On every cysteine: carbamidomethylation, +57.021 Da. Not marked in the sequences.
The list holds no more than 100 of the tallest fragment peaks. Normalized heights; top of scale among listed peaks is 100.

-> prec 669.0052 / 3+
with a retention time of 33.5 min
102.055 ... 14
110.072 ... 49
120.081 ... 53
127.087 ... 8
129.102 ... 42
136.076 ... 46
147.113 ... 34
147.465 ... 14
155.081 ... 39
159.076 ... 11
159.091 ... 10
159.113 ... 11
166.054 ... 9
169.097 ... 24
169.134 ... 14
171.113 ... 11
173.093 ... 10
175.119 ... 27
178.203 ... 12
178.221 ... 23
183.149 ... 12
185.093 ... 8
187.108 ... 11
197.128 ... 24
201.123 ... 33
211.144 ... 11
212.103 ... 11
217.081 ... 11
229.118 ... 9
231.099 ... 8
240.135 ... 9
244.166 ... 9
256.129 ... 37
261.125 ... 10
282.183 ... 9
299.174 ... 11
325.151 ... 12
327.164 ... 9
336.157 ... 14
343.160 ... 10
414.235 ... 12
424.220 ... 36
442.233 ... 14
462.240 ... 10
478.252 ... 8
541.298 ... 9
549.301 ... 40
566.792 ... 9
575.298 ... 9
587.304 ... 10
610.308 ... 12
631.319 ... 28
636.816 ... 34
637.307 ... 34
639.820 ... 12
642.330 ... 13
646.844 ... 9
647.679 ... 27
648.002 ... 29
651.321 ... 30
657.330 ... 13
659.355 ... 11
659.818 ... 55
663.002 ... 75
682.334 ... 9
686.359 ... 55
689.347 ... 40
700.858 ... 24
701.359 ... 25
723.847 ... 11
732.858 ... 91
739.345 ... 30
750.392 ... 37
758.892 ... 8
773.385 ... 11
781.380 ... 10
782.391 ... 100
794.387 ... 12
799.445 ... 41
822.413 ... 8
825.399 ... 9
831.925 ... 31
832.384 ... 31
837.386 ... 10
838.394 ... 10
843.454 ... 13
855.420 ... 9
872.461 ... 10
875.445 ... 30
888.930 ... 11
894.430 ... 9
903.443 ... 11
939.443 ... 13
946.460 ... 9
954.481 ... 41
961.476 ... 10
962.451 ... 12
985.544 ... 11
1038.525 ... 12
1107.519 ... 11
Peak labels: 175.119 is y1 +R | 549.301 is y5 | 686.359 is y6 +H | 799.445 is y7 +L | 985.544 is y9 +SV | 566.792 is y10 2+ +M[Oxidation] | 610.308 is y11 2+ +S | 689.347 is y13 2+ +SA | 732.858 is y14 2+ +S | 782.391 is y15 2+ +V | 831.925 is y16 2+ +V | 875.445 is y17 2+ +S | 954.481 is y19 2+ +GT | 155.081 is b2 +PG | 256.129 is b3 +T | 343.160 is b4 +S | 442.233 is b5 +V | 541.298 is b6 +V | 636.816 is y12-H2O 2+ | 637.307 is y12-NH3 2+ | 700.858 is y14-CH4SO 2+ | 723.847 is y14-H2O 2+ | 750.392 is y15-CH4SO 2+ | 773.385 is y15-H2O 2+ | 843.454 is y17-CH4SO 2+ | 325.151 is b4-H2O | 424.220 is b5-H2O | 855.420 is b10-H2O | 127.087 is a2 | 414.235 is a5 | 647.679 is precursor-CH4SO 3+ | 663.002 is precursor-H2O 3+ | 159.076 is int(GT) | 159.113 is int(SV-CO) | 169.097 is int(SV-H2O) | 187.108 is int(SV) | 201.123 is int(SL) | 110.072 is immonium H | 701.359 is y14-CH4SO 2+ isotope
Possible identities:
  PGTSVVSSASM[Oxidation]SVLHSSSLR	secure
Formula: C82H141N25O31S; Theoretical neutral mass: 2003.9946 Da; Share of listed intensity explained: 55%; Backbone bonds with an ion: 14 of 19; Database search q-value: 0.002; Measured neutral mass: 2003.994 Da; Order not fixed by the main ion series: S8-A9, S12-V13, S16-L19

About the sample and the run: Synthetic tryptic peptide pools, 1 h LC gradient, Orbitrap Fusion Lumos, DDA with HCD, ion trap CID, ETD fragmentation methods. Note that fragmentation was by HCD. Source: synthetic peptides.